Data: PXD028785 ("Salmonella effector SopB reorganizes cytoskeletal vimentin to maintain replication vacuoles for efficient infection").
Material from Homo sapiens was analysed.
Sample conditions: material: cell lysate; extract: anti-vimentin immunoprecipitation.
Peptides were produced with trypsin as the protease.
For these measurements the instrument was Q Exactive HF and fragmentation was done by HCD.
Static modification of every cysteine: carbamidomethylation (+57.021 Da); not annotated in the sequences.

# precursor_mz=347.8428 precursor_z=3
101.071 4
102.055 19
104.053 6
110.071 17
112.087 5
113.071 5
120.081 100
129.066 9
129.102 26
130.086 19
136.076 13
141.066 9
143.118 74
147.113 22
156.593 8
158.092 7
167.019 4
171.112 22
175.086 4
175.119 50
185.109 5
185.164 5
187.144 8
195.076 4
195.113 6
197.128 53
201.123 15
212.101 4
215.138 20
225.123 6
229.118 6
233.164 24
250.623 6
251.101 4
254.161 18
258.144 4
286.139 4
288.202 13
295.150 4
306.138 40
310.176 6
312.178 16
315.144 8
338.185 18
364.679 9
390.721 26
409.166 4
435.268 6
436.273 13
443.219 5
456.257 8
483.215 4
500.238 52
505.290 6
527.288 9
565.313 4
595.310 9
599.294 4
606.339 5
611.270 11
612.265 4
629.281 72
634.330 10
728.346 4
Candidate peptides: {"ELAVEGMHR": 0.99}
PTMs: none
Share of listed intensity explained: 38%
Protein match: Leucine--tRNA ligase, cytoplasmic (LARS1, Q9P2J5)
Location: 837-845
Species: Homo sapiens
Order not fixed by the main ion series: E1-A3
Assigned peaks: 175.12 [y1+] | 312.18 [y2+] | 156.59 [y2++] | 443.22 [y3+] | 500.24 [y4+] | 250.62 [y4++] | 629.28 [y5+] | 315.14 [y5++] | 728.35 [y6+] | 364.68 [y6++] | 158.09 [y1-NH3+] | 295.15 [y2-NH3+] | 483.22 [y4-NH3+] | 611.27 [y5-H2O+] | 306.14 [y5-H2O++] | 225.12 [b2-H2O+] | 102.06 [a1+] | 215.14 [a2+] | 286.14 [int VEG] | 104.05 [M immonium] | 110.07 [H immonium] | 112.09 [R-NH3 immonium]